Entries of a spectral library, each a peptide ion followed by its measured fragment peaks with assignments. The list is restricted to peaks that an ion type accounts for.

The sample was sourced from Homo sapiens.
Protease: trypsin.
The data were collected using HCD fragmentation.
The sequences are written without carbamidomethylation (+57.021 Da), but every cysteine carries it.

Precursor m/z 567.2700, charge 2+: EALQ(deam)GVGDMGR
(102.06 30) a1
(173.09 24) a2
(175.12 25) y1
(183.08 15) b2-H2O
(201.09 41) b2
(215.14 21) internal LQ(deam)-CO
(232.14 32) y2
(243.13 23) internal LQ(deam)
(296.16 14) b3-H2O
(300.16 12) internal LQ(deam)G
(363.18 36) y3
(535.23 58) y5
(634.30 14) y6
(691.32 100) y7
(802.35 13) y8-H2O
(820.36 54) y8
(933.45 18) y9
Match confidence: very likely

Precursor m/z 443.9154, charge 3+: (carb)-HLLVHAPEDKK
(110.07 100) immonium H
(129.10 43) y1-H2O
(130.09 18) y1-NH3
(147.11 23) y1
(153.08 18) a1
(181.07 12) b1
(244.13 7) internal DK
(275.21 22) y2
(294.16 11) b2
(308.67 14) y5++
(322.19 21) b5++
(342.13 16) internal PED
(407.24 12) b3
(412.72 7) y7++
(438.24 9) precursor-NH3+++
(463.30 15) internal LLVH
(470.23 9) internal PEDK
(506.31 6) b4
(616.33 33) y5
(687.37 9) y6
Match confidence: near certain

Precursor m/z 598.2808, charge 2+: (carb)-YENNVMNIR
(102.06 5) immonium E
(136.08 97) immonium Y
(175.12 21) y1
(179.08 100) a1
(207.08 51) b1
(229.09 13) internal NN
(288.20 13) y2
(336.12 8) b2
(358.14 5) internal ENN
(402.25 27) y3
(533.29 75) y4
(547.18 5) b4-NH3
(564.20 9) b4
(632.35 30) y5
(663.27 6) b5
(746.40 25) y6
(843.41 15) y7-NH3
(860.44 60) y7
(971.47 5) y8-H2O
(972.46 17) y8-NH3
(989.48 42) y8
Match confidence: near certain